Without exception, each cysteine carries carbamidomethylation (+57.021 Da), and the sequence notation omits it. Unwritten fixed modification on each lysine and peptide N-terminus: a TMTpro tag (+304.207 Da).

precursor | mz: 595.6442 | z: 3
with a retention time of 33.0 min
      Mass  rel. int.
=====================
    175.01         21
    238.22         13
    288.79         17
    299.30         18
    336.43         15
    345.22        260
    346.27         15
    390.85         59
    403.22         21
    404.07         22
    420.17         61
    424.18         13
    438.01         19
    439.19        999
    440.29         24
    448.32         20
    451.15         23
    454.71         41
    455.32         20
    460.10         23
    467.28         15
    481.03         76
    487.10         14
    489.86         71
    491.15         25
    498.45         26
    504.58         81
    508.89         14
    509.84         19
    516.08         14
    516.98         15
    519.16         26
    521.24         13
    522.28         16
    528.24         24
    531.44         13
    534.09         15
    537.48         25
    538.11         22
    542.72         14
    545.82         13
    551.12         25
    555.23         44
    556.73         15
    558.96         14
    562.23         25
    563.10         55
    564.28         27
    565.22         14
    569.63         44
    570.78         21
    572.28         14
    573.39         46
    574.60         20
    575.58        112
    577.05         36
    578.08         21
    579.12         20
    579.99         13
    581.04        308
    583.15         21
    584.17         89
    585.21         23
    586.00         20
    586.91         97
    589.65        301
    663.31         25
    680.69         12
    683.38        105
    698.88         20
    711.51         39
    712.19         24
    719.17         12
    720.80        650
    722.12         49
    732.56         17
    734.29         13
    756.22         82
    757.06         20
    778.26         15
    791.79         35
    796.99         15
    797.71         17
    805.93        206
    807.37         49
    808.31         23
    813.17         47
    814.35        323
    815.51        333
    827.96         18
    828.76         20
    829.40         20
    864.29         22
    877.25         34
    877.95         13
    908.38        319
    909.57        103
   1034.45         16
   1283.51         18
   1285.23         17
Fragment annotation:
439.19: b5++
720.80: b10++
908.38: y8
589.65: prec-H2O+++
345.22: y3
805.93: b12++
683.38: y12++
909.57: y8 isotope
756.22: b11++
504.58: b11+++
489.86: b6++
420.17: b1
807.37: y7
454.71: y8++
877.25: b5
663.31: b9++
808.31: y7 isotope
460.10: y4
175.01: y1
Putative peptide: DREGDTPLHDAVR
ID confidence: 0.99
PTMs: only the fixed ones; Calculated mass: 1783.9138 Da; Explained intensity: 54%; Cleavages seen: 7 of 12; Source protein: Ankyrin repeat domain-containing protein 1 (ANKRD1, Q15327); Taxon: Homo sapiens; Observed mass: 1783.911 Da

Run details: This one is from Homo sapiens. The peptides result from digestion with trypsin. The instrument in this experiment was Orbitrap Fusion Lumos; ions were fragmented by CID. Expect fragment mass errors of up to 0.5 m/z.